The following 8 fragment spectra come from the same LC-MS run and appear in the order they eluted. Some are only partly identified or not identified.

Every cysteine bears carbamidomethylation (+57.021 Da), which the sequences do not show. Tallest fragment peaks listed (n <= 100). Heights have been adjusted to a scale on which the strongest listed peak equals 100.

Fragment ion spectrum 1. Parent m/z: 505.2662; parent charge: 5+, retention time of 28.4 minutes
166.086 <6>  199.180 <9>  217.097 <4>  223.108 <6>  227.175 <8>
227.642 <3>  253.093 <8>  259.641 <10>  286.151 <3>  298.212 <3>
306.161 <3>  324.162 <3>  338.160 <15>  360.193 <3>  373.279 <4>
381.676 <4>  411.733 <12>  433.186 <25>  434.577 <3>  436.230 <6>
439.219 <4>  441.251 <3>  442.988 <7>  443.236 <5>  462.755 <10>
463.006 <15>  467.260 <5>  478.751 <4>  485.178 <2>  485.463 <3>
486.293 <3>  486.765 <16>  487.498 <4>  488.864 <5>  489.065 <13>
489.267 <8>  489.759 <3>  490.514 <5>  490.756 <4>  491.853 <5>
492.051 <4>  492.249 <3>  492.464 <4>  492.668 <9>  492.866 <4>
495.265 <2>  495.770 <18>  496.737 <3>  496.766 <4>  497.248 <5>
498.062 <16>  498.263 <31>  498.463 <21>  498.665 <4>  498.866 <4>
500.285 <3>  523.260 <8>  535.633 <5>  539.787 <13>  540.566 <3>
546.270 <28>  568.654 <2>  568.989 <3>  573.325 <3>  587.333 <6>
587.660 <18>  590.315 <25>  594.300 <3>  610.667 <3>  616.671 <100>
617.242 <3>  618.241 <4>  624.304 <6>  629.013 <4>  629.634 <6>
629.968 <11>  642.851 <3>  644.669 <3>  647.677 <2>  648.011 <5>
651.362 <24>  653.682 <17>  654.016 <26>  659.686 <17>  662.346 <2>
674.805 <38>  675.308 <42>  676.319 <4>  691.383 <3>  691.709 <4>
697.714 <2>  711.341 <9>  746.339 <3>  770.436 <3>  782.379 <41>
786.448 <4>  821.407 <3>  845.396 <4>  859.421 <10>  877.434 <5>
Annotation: 217.097 is b3 2+ | 286.151 is b2 | 338.160 is b5 2+ | 360.193 is y9 3+ | 381.676 is b6 2+ | 433.186 is b3 | 492.464 is prec-CH4SO 5+ | 492.668 is prec-CH4SO 5+ isotope | 492.866 is prec-CH4SO 5+ 2nd isotope | 535.633 is y14 3+ | 539.787 is y9 2+ | 546.270 is b4 | 568.654 is y15 3+ | 568.989 is y15 3+ isotope | 587.660 is y16 3+ | 616.671 is y17 3+ | 659.686 is y18 3+ | 675.308 is b5
Candidate sequences:
- REM(ox)IESGVIKLGDKRGESKCTL [90%]
Intensity explained: 32%

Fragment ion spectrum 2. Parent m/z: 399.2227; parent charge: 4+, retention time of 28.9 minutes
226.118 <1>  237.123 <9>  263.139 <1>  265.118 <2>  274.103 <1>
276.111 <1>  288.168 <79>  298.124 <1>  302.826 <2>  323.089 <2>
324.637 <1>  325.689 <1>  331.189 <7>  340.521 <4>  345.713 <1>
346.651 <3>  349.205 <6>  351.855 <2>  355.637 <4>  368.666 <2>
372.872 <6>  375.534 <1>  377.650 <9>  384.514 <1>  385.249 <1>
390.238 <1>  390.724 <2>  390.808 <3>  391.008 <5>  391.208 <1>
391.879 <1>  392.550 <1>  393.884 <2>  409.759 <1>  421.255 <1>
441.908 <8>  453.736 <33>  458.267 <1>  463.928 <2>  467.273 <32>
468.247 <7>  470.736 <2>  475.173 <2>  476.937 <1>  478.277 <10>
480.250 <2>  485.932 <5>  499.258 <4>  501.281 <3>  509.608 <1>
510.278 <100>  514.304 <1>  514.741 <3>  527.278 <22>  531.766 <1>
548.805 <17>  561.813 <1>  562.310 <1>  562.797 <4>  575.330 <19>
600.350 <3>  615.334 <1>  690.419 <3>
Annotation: 288.168 is y5 2+ | 302.826 is b9 3+ | 340.521 is b10 3+ | 372.872 is b11 3+ | 391.879 is b12 3+ | 421.255 is y3 | 453.736 is b9 2+ | 476.937 is b14 3+ | 478.277 is y4 | 510.278 is b10 2+ | 575.330 is y5
Candidate sequences:
- GRRGHAVGDIPGVRF [90%]
Intensity explained: 56%

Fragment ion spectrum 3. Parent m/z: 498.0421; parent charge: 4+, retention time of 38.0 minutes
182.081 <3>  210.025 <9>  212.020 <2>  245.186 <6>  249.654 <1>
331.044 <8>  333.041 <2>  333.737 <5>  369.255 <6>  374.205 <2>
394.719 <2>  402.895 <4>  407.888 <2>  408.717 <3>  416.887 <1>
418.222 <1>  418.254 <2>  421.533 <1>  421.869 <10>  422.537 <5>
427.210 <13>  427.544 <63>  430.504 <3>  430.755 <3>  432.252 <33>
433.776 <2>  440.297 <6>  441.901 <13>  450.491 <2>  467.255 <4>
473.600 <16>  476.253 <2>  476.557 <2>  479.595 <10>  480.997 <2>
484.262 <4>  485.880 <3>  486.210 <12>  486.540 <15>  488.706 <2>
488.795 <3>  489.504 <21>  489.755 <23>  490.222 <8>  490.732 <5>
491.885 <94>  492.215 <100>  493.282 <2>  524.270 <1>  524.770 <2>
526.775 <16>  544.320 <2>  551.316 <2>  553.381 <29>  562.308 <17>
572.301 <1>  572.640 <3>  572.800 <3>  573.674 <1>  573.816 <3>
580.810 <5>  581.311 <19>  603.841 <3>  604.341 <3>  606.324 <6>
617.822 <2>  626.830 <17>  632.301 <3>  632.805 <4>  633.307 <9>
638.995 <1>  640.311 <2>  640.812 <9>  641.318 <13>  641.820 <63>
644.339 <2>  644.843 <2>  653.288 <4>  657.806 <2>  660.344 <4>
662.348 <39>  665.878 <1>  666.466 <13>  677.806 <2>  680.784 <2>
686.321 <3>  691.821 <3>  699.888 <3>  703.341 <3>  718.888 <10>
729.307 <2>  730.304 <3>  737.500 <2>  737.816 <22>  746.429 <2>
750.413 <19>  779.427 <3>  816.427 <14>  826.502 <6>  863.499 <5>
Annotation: 249.654 is y4 2+ | 333.737 is b6 2+ | 418.222 is y11 3+ | 433.776 is b8 2+ | 440.297 is b4 | 441.901 is y12 3+ | 479.595 is y13 3+ | 484.262 is y8 2+ | 553.381 is b5 | 562.308 is y10 2+ | 617.822 is y11-H2O 2+ | 626.830 is y11 2+ | 662.348 is y12 2+ | 666.466 is b6 | 718.888 is y13 2+ | 737.500 is b7 | 746.429 is b14 2+
Candidate sequences:
- RVIAIIAEGVPEKDTKHL [90%]
Intensity explained: 18%

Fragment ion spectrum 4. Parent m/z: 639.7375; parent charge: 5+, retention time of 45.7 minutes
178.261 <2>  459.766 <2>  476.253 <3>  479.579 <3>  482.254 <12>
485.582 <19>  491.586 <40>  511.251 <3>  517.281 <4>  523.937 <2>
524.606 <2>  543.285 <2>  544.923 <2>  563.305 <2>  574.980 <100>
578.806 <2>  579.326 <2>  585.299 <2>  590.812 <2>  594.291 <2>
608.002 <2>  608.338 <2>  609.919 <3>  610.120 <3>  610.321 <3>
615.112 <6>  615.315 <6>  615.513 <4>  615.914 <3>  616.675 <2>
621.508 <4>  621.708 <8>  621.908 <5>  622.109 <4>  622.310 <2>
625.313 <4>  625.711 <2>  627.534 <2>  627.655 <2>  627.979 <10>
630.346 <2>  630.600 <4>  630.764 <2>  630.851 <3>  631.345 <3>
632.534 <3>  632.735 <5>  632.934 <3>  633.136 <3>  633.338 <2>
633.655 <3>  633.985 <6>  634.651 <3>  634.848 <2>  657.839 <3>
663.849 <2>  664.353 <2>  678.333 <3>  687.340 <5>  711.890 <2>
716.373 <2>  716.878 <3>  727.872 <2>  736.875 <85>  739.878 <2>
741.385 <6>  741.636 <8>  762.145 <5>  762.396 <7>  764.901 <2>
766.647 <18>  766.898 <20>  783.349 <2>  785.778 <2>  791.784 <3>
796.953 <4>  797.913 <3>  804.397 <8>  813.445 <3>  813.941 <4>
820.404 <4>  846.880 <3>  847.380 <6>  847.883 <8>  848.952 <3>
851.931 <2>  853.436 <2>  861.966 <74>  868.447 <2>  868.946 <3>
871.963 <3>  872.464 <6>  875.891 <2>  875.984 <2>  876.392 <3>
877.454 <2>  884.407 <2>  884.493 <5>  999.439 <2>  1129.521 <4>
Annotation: 491.586 is b14 3+ | 523.937 is b15 3+ | 543.285 is b5 | 574.980 is y16 3+ | 608.002 is y17 3+ | 608.338 is y17 3+ isotope | 615.315 is b11 2+ | 678.333 is b13-H2O 2+ | 687.340 is b13 2+ | 727.872 is b14-H2O 2+ | 736.875 is b14 2+ | 813.445 is y15 2+ | 813.941 is y15 2+ isotope | 861.966 is y16 2+
Candidate sequences:
- SAVREERKASDGSVPGFGQLHPRTQGITTL [60%]
- something else [40%]

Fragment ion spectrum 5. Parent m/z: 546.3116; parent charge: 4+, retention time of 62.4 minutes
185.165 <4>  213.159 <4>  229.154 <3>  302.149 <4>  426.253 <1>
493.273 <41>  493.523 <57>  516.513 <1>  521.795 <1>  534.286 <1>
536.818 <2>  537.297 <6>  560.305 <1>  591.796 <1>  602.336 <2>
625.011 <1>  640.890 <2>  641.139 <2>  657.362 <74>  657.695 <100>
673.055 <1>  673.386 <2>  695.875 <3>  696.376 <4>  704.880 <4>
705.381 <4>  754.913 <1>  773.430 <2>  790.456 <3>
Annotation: 185.165 is a2 | 213.159 is b2 | 426.253 is y8 2+ | 493.273 is y19 4+ | 493.523 is y19 4+ isotope | 534.286 is y10 2+ | 625.011 is y18 3+ | 657.362 is y19 3+ | 657.695 is y19 3+ isotope | 673.055 is b20 3+ | 673.386 is b20 3+ isotope
Candidate sequences:
- VLPGELAKHAVSEGTKAVTKF [90%]
Intensity explained: 86%

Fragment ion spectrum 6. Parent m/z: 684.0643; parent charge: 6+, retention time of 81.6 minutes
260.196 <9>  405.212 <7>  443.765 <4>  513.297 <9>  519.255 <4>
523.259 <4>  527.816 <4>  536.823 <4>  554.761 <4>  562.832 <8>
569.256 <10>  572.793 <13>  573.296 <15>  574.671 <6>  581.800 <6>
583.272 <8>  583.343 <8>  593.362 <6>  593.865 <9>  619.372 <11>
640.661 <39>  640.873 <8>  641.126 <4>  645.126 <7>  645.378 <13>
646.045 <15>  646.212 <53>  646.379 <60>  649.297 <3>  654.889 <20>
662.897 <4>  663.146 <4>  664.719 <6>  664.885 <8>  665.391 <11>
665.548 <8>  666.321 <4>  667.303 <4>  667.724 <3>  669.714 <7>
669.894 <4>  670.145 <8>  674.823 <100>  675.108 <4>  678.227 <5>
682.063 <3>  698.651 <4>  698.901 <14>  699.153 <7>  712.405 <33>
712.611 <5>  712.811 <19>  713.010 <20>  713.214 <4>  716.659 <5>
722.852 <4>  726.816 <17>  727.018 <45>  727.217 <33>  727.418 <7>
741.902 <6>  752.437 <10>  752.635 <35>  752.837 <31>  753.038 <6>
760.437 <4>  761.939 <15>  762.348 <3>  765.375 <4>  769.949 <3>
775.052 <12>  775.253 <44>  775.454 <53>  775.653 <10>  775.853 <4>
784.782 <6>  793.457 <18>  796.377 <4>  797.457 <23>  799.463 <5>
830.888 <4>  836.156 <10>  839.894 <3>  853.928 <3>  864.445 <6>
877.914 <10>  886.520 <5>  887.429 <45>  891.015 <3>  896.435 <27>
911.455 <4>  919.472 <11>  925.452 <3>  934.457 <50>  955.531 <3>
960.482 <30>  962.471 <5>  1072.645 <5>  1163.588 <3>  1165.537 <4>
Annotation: 513.297 is y9 2+ | 562.832 is y10 2+ | 574.671 is y16 3+ | 583.343 is b16 3+ | 619.372 is y11 2+ | 646.045 is y36 6+ | 646.212 is y36 6+ isotope | 646.379 is y12-NH3 2+ | 654.889 is y12 2+ | 712.405 is y13 2+ | 752.437 is y21 3+ | 760.437 is b21 3+ | 761.939 is y14 2+ | 784.782 is y22 3+ | 793.457 is b22 3+ | 797.457 is y15 2+ | 836.156 is b23 3+
Candidate sequences:
- VEIKAPGIIARQSVREPLYTGVKAVDALVPIGRGQREL [90%]
Intensity explained: 24%

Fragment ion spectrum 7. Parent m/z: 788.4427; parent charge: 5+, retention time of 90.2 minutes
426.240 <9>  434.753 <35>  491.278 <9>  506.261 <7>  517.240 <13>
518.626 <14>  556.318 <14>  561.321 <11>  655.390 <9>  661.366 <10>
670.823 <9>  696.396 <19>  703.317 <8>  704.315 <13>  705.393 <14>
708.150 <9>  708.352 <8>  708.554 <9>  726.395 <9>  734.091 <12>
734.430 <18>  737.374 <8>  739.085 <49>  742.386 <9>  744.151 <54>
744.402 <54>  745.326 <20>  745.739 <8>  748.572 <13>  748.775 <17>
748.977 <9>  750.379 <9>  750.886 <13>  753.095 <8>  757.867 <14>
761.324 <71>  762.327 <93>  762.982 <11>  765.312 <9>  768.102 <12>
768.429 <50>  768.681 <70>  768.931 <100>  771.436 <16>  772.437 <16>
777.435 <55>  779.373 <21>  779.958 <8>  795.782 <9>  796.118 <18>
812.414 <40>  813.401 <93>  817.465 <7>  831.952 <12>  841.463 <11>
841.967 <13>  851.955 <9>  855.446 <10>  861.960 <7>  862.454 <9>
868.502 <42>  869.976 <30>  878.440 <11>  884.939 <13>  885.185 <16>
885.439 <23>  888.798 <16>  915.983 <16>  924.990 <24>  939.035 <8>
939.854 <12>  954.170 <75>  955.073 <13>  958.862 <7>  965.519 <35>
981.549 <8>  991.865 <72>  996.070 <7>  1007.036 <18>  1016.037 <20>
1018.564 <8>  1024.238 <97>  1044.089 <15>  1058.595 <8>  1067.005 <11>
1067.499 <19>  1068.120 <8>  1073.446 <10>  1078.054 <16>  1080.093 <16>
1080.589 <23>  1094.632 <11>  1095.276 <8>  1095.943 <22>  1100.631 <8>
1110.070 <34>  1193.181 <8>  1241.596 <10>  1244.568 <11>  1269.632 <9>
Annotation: 426.240 is b8-NH3 2+ | 434.753 is b8 2+ | 518.626 is y15 3+ | 556.318 is b5 | 561.321 is b11 2+ | 655.390 is b6 | 696.396 is b21 3+ | 734.091 is b22 3+ | 734.430 is b22 3+ isotope | 753.095 is b23 3+ | 768.429 is y15-H2O 2+ | 777.435 is y15 2+ | 795.782 is b24 3+ | 796.118 is b24 3+ isotope | 841.463 is y16 2+ | 841.967 is y16 2+ isotope | 868.502 is b8 | 869.976 is y17 2+ | 939.854 is y28 3+ | 958.862 is y29 3+ | 1024.238 is y31 3+ | 1044.089 is b21 2+ | 1095.276 is y33 3+ | 1100.631 is b22 2+ | 1193.181 is b24 2+
Candidate sequences:
- RTGQIVNVPVGPGTLGRVVDALGQPIDGKGPLTNVRSSL [60%]
- something else [40%]

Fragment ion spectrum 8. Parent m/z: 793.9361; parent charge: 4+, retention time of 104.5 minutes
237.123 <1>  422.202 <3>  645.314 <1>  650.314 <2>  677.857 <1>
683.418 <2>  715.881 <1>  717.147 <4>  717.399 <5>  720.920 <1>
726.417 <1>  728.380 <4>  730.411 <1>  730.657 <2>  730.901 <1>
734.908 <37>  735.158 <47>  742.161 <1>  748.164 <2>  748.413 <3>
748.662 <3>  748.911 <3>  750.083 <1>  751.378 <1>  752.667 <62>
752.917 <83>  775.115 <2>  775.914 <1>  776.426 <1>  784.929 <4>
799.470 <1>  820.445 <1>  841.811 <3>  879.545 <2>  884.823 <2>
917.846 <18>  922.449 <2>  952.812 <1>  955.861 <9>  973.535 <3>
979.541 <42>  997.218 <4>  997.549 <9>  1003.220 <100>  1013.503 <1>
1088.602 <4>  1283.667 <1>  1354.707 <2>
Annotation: 237.123 is y2 | 422.202 is y4 | 650.314 is y6 | 677.857 is y12 2+ | 775.115 is b21 3+ | 841.811 is b23 3+ | 884.823 is b24 3+ | 917.846 is b25 3+ | 955.861 is b26 3+ | 979.541 is b27 3+ | 1003.220 is b28 3+ | 1354.707 is y12
Candidate sequences:
- RVPTPTVSVVDLVVQVEKKTFAEEVNAAF [90%]
Intensity explained: 38%

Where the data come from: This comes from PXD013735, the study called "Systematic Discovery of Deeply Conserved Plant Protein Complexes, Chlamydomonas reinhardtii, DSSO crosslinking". Material from Chlamydomonas reinhardtii was analysed. Digested with chymotrypsin. The peptide ions were fragmented by CID; the mass spectrometer was Orbitrap Fusion Lumos.